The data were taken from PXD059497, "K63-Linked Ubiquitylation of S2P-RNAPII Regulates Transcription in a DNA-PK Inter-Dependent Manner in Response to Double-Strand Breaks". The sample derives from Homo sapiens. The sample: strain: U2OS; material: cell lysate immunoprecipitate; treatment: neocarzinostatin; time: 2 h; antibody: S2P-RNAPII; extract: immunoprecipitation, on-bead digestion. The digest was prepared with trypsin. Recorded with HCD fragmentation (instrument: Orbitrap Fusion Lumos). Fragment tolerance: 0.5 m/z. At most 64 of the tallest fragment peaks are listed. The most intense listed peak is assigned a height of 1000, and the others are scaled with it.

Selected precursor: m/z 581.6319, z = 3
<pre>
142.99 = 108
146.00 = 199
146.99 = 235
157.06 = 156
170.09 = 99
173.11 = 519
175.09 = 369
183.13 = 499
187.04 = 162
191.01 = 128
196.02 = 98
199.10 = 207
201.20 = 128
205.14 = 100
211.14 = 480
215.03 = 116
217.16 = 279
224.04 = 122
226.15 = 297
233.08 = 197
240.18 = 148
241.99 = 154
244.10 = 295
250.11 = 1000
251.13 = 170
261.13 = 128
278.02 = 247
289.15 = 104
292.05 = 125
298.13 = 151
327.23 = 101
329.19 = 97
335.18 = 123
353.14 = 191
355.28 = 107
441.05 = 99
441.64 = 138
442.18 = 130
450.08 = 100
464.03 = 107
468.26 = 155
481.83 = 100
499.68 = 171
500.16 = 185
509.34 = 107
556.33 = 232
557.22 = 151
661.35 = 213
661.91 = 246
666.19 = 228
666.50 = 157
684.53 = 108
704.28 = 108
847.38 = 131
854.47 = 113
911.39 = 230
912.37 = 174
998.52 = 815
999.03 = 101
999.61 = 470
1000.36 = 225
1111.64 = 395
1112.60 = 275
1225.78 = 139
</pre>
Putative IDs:
1. NYGSPLISGSTPKHER [99%]
Modified residues: none
Elemental formula: C75H119N23O25
Mass error: -0.5 ppm
Bonds covered: 10 of 15
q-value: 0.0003
Source protein: Mediator of RNA polymerase II transcription subunit 1 (MED1, Q15648)
Species: Homo sapiens
Residues the ladder does not order: N1-Y2, P5-L6, S10-T11, P12-K13, H14-E15
Matched peaks:
mz,ion
175.09,y1
441.05,y3
666.19,y5
854.47,y7
911.39,y8
998.52,y9
500.16,y9(2+)
1111.64,y10
556.33,y10(2+)
661.35,y12(2+)
278.02,b2
335.18,b3
157.06,y1-18
261.13,b2-17
250.11,a2
1112.60,y10 isotope